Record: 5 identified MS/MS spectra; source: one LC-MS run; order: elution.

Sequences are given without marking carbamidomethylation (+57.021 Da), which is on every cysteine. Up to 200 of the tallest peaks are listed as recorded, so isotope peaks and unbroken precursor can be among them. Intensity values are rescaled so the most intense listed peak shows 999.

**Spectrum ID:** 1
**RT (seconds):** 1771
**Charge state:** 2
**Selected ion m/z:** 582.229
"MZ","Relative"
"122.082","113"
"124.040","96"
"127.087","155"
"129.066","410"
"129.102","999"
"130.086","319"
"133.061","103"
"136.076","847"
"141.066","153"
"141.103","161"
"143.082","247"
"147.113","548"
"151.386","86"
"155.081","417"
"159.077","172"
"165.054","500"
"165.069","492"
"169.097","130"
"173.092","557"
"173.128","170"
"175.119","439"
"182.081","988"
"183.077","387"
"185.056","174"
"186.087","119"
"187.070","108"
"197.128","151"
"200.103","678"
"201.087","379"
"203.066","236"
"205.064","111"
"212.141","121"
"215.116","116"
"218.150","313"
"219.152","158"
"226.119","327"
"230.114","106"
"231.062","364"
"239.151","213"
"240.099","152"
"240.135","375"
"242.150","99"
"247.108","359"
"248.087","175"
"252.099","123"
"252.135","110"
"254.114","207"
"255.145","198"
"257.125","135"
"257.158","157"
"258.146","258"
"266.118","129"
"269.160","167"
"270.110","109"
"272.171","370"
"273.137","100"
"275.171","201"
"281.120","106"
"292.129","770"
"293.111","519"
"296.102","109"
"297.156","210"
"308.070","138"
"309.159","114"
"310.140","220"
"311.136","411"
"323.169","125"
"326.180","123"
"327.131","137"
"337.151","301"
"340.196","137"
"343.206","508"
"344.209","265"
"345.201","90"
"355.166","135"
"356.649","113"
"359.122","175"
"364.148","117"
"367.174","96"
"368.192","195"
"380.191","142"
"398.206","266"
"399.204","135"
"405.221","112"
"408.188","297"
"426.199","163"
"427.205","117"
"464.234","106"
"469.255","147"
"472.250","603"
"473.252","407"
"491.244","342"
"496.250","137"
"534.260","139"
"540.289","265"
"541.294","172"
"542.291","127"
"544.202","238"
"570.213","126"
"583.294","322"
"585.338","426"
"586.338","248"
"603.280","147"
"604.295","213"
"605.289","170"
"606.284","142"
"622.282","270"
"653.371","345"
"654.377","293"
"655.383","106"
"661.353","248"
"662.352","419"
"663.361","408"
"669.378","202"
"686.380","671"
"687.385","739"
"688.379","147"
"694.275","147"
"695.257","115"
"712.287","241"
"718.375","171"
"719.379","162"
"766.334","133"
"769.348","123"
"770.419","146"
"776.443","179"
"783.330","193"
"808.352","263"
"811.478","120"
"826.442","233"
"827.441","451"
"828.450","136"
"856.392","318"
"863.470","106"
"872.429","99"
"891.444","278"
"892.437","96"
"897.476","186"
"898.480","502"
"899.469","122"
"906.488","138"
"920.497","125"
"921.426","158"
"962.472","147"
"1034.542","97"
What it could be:
1. M[+15.9949]CSFMSEQK - fairly high, 90%
Modifications: oxidation on M1; Calculated monoisotopic mass: 1162.4457 Da; Matched intensity: 10%; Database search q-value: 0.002; Order not shown by the fragments: M1-C2, S6-E7
What each peak is:
y1-H2O 129.102
y1 147.113
y4 491.244
y1-NH3 130.086
y7 856.392
y5 622.282
y2-NH3 258.146
y2 275.171
y2-H2O 257.158
b2 308.070
y6 769.348

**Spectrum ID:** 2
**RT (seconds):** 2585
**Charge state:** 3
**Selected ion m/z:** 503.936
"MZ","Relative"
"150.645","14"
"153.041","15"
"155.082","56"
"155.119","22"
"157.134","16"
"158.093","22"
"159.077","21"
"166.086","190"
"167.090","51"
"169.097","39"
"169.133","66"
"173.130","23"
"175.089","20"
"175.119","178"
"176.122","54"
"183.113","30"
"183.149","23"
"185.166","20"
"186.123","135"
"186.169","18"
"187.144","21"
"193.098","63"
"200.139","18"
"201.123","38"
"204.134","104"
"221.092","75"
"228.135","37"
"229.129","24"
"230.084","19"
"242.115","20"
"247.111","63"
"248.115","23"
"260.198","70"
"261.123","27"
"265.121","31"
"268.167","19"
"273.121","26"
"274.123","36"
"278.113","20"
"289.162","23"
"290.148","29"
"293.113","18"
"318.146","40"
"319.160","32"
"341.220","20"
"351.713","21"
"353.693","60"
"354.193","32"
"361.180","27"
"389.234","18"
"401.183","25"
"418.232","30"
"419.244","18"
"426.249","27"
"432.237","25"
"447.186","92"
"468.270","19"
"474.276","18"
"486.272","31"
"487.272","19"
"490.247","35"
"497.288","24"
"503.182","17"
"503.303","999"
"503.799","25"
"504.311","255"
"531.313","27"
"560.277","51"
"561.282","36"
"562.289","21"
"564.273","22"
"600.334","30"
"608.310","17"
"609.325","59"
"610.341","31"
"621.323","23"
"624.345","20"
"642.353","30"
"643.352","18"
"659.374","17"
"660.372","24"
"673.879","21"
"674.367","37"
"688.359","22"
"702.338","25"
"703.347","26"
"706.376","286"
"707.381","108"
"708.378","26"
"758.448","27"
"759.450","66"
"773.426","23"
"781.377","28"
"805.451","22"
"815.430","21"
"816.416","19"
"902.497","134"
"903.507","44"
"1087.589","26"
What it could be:
1. YGTTGKPVPGYELK - high, 99%
Modifications: none; Calculated monoisotopic mass: 1508.7875 Da; Matched intensity: 23%; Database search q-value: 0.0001; Order not shown by the fragments: T3-K6, G10-Y11, L13-K14
What each peak is:
y6 706.376
y8 902.497
y6+i 707.381
PGYE internal 447.186
b2 221.092
y2 260.198
a2 193.098
y6^2 353.693
y5 609.325
y8+i 903.507
PGY internal 318.146
y6^2+i 354.193
y6+2i 708.378
y6-H2O 688.359
y7 805.451
y13^2 673.879
y3 389.234
b6 608.310
Looks chimeric with: VM[+15.9949]VQIVDGK (2+, m/z 502.78): y2 204.134, b2 247.111, y3 319.160, y4 418.232, y5 531.313, y6 659.374, y7 758.448

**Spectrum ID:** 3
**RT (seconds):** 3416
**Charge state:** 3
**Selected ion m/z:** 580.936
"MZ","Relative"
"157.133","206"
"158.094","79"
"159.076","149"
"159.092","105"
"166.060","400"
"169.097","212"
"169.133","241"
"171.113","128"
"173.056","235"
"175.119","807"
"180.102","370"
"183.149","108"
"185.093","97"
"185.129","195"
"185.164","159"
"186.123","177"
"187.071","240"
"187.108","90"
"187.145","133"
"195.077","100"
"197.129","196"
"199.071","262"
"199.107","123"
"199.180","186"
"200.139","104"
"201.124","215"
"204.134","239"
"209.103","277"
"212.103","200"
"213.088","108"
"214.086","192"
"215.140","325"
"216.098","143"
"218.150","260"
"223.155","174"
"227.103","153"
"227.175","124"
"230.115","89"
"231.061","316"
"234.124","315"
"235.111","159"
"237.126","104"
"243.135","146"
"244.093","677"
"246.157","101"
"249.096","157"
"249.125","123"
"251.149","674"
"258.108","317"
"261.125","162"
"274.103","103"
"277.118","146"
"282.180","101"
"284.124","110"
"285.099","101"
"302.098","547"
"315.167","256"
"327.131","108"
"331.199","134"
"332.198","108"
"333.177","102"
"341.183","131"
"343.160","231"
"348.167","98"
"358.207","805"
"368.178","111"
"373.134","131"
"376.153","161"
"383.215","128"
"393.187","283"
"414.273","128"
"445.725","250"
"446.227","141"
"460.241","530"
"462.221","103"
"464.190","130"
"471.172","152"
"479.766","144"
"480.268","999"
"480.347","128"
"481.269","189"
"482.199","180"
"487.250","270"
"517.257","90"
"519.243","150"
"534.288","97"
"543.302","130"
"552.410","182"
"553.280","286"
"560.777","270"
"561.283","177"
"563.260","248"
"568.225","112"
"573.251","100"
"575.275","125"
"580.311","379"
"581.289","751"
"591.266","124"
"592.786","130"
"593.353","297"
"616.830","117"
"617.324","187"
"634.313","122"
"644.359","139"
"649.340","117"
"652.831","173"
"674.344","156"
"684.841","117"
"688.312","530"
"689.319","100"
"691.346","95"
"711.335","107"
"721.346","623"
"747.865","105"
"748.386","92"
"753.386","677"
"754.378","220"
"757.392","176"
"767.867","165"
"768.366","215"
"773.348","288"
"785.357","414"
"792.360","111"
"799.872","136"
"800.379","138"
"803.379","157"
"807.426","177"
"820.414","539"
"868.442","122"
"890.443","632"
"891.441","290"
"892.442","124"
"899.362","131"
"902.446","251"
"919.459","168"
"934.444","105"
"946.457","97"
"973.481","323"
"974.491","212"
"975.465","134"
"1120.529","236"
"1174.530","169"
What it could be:
1. AADDALFM[+15.9949]HCLPAHR - high, 99%
Modifications: oxidation on M8; Calculated monoisotopic mass: 1739.7872 Da; Matched intensity: 23%; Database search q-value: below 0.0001; Order not shown by the fragments: A5-L6, A13-H14
What each peak is:
y4 480.268
y1 175.119
y6 753.386
y7 890.443
y8-CH4SO 973.481
b3 258.108
y5 593.353
y7+i 891.441
y9-CH4SO^2 560.777
y7^2 445.725
y13-CH4SO^2+i 768.366
y8-CH4SO+i 974.491
y4+i 481.269
y9-CH4SO^2+i 561.283
y13-CH4SO^2 767.867
y8^2 519.243
y7^2+i 446.227
y13^2+i 800.379
y13^2 799.872
b4 373.134
y9^2 592.786
y3 383.215
y7+2i 892.442
y11^2 684.841
a3 230.115
y1-NH3 158.094

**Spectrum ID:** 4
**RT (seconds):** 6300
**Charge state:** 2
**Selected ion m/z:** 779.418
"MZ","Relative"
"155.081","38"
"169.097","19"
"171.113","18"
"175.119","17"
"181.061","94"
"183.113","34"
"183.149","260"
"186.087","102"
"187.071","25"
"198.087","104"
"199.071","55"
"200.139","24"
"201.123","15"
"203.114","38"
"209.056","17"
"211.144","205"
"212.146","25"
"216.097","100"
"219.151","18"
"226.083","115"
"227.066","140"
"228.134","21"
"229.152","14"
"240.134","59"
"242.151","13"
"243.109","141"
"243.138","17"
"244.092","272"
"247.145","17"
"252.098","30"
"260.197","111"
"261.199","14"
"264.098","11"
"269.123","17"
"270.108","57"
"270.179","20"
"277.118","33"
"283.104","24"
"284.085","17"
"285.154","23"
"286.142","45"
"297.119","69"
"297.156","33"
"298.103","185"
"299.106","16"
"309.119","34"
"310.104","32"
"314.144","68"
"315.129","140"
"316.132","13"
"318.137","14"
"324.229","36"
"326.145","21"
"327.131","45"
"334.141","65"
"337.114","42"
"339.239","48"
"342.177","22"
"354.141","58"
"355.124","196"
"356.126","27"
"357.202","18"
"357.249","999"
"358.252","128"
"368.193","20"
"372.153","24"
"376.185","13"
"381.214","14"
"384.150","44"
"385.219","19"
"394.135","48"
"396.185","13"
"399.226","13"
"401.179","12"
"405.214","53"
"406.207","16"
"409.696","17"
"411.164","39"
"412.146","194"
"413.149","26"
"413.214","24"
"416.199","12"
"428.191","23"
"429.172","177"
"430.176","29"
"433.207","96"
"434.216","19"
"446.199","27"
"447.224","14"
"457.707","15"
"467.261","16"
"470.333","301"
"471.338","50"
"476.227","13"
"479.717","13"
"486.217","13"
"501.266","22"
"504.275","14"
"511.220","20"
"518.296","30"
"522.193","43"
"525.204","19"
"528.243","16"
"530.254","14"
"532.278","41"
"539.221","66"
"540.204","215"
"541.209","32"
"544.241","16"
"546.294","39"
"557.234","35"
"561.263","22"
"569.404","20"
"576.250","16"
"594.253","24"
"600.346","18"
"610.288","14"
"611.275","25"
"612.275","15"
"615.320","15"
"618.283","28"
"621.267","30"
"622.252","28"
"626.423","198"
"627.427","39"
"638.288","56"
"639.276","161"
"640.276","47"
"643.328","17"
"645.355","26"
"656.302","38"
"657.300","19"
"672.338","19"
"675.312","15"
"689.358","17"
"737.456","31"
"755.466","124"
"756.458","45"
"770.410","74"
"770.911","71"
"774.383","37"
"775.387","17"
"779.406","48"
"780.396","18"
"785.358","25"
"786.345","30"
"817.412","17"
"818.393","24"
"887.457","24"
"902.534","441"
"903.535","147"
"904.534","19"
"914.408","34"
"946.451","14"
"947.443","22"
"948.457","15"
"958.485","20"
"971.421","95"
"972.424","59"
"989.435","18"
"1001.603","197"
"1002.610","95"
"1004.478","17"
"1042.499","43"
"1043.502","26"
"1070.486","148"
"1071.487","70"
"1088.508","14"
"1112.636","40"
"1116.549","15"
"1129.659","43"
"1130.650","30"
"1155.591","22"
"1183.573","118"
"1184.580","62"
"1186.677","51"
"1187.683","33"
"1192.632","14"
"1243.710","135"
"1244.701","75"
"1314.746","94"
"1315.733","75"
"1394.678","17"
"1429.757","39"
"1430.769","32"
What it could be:
1. QDAGGQVFEGVLPIK - high, 99%
Modifications: none; Calculated monoisotopic mass: 1556.8199 Da; Matched intensity: 75%; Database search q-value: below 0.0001; Order not shown by the fragments: I14-K15
What each peak is:
y3 357.249
y8 902.534
y4 470.333
b2 244.092
LP-CO internal 183.149
b6-NH3 540.204
LP internal 211.144
y6 626.423
y9 1001.603
b4-NH3 355.124
b5-NH3 412.146
b3-NH3 298.103
b5 429.172
b7-NH3 639.276
b11-H2O 1070.486
y8+i 903.535
GGQ internal 243.109
b2-NH3 227.066
b3 315.129
y12 1243.710
y3+i 358.252
y7 755.466
b12-H2O 1183.573
b2-H2O 226.083
y2 260.197
GQ internal 186.087
a2 216.097
VFEG internal 433.207
y9+i 1002.610
b10-H2O 971.421
y13 1314.746
parent-H2O^2 770.410
parent-H2O^2+i 770.911
b11-H2O+i 1071.487
b3-H2O 297.119
AGGQ internal 314.144
b6-H2O 539.221
FEG internal 334.141
b12-H2O+i 1184.580
b10-H2O+i 972.424
b4-H2O 354.141
b7-H2O 638.288
y11 1186.677
y4+i 471.338
y3-H2O 339.239
b7-NH3+i 640.276
EGV internal 286.142
y10 1129.659
y10-NH3 1112.636
b5-H2O 411.164
y14 1429.757
y6+i 627.427
b7 656.302
LPI internal 324.229
b6 557.234
b9-H2O 914.408
y11+i 1187.683
FE internal 277.118
b6-NH3+i 541.209
y14+i 1430.769
y7-H2O 737.456
b8-NH3 786.345
b5+i 430.176
b4-NH3+i 356.126
b5-NH3+i 413.149
DA internal 187.071
LP internal+i 212.146
b8-H2O 785.358
QV-CO internal 200.139
b4 372.153
GQV internal 285.154
GGQV internal 342.177
QV internal 228.134
GVL internal 270.179
y5 569.404
y8+2i 904.534
b7+i 657.300
VF-CO internal 219.151
b10 989.435
VF internal 247.145
b3-NH3+i 299.106
b11 1088.508
y2+i 261.199
b3+i 316.132
VFE internal 376.185
EGVL internal 399.226
a5 401.179

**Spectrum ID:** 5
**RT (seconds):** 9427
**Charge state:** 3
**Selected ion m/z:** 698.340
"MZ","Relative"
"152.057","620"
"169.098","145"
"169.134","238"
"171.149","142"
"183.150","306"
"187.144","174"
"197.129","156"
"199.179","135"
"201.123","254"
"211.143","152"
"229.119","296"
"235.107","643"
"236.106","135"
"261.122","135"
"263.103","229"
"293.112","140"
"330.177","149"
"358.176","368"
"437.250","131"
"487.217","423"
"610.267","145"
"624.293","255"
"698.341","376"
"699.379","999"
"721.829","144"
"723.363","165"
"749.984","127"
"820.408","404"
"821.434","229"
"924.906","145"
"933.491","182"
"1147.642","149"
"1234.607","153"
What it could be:
1. DFAAFVHAWDLPVACAFR - fairly high, 90%
Modifications: only the fixed ones; Calculated monoisotopic mass: 2091.9989 Da; Matched intensity: 29%; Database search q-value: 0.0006; Order not shown by the fragments: D1-F2, A3-A8, W9-D10, A14-R18
What each peak is:
a2 235.107
y7 820.408
parent^3 698.341
y5 624.293
b2 263.103
y8 933.491
y6 723.363
y10 1234.607

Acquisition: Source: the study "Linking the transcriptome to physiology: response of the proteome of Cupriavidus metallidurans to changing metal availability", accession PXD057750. Organism: Cupriavidus metallidurans CH34. Experimental condition: medium: Tris-buffered mineral salt medium with sodium gluconate. The peptides result from digestion with trypsin. Run on Orbitrap Exploris 480, fragmented with HCD.